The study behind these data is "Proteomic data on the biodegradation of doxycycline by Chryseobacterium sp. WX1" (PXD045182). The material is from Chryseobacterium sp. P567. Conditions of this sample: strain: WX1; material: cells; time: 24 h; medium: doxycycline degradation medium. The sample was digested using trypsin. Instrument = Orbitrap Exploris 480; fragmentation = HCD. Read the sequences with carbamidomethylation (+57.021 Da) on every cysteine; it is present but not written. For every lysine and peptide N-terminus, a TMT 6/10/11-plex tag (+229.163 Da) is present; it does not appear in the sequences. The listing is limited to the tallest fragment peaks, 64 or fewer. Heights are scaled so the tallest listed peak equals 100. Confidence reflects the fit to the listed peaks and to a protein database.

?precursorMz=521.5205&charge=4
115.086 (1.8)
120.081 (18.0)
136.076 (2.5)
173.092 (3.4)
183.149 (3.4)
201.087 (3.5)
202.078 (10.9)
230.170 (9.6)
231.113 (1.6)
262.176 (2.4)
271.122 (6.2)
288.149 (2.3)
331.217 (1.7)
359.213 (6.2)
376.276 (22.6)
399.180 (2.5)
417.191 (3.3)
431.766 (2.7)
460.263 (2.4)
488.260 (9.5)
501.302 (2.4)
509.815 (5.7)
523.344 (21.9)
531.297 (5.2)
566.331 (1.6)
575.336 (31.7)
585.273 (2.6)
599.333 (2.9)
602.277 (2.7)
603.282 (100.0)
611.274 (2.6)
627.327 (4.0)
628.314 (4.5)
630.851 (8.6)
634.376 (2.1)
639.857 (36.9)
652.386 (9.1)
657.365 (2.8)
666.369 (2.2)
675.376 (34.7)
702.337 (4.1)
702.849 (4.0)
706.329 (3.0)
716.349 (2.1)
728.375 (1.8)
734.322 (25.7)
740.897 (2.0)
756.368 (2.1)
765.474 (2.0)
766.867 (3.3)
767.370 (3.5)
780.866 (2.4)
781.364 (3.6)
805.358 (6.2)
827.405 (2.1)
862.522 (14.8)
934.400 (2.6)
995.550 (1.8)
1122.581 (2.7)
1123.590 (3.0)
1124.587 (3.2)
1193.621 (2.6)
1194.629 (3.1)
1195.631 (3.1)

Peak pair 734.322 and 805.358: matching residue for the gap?
A gap of 71.036 fits alanine (A), residue mass 71.037.

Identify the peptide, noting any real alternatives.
{"EEDMAEMRPIEFK": "confident"}

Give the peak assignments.
376.276 [y1], 523.344 [y2], 262.176 [y2^2+], 652.386 [y3], 765.474 [y4], 862.522 [y5], 431.766 [y5^2+], 509.815 [y6^2+], 575.336 [y7^2+], 639.857 [y8^2+], 675.376 [y9^2+], 740.897 [y10^2+], 359.213 [b1], 488.260 [b2], 603.282 [b3], 734.322 [b4], 805.358 [b5], 934.400 [b6], 611.274 [b8^2+], 716.349 [b10^2+], 780.866 [b11^2+], 634.376 [y3-H2O], 501.302 [y6-NH3^2+], 566.331 [y7-H2O^2+], 630.851 [y8-H2O^2+], 666.369 [y9-H2O^2+], 585.273 [b3-H2O], 331.217 [a1], 460.263 [a2], 706.329 [a4], 173.092 [internal-AE-CO], 201.087 [internal-AE], 288.149 [internal-MR], 399.180 [internal-EMR-H2O], 417.191 [internal-EMR], 120.081 [imm(F)], 230.170 [cleaved tag], 781.364 [b11^2+ M+1]